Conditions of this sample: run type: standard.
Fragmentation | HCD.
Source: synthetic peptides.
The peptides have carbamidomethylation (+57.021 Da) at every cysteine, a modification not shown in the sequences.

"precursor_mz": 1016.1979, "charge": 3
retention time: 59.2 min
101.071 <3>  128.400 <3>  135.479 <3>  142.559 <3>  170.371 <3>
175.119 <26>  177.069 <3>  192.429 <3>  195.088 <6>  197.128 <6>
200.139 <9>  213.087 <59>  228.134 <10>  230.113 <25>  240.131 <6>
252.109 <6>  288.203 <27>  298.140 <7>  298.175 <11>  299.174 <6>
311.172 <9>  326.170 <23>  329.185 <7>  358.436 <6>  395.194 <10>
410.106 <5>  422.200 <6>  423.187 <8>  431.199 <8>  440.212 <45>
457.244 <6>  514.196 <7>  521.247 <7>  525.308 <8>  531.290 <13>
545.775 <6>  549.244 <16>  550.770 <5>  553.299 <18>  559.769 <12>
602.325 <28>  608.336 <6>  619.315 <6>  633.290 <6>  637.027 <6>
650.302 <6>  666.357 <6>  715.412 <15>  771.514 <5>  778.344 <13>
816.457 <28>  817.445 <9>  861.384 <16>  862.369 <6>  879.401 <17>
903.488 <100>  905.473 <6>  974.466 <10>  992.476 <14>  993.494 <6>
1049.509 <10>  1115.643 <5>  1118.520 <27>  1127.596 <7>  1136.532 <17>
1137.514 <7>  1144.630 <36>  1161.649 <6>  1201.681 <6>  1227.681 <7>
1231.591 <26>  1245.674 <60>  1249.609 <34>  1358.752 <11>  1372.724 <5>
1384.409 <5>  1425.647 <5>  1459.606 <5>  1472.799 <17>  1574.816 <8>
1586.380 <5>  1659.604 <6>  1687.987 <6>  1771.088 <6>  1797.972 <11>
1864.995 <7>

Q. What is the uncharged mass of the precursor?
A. Subtract 1.00728 from the m/z and multiply the result by 3: 3045.572 Da.

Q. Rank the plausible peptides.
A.
#1 GHGPAETQTLGSLPDINLTQISTLANELR [99%]

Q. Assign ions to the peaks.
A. 101.071 (Imm-Q); 175.119 (y1+); 195.088 (b2+); 200.139 (int(IN-CO)); 213.087 (int(PD)); 228.134 (int(IN)); 230.113 (int(TQ)); 252.109 (b3+); 288.203 (y2+); 298.140 (int(PAE)); 298.175 (int(SLP)); 299.174 (int(LAN)); 326.170 (int(LPD)); 431.199 (b9-H2O++); 440.212 (int(PDIN)); 457.244 (int(NLTQ)); 521.247 (a6+); 531.290 (y4+); 549.244 (b6+); 553.299 (int(PDINL)); 559.769 (b12-H2O++); 602.325 (y5+); 650.302 (b7+); 715.412 (y6+); 778.344 (b8+); 816.457 (y7+); 861.384 (b9-H2O+); 862.369 (b9-NH3+); 879.401 (b9+); 903.488 (y8+); 974.466 (b10-H2O+); 992.476 (b10+); 1049.509 (b11+); 1118.520 (b12-H2O+); 1127.596 (y10-NH3+); 1136.532 (b12+); 1144.630 (y10+); 1227.681 (y11-H2O+); 1231.591 (b13-H2O+); 1245.674 (y11+); 1249.609 (b13+); 1358.752 (y12+); 1472.799 (y13+); 1797.972 (y16+)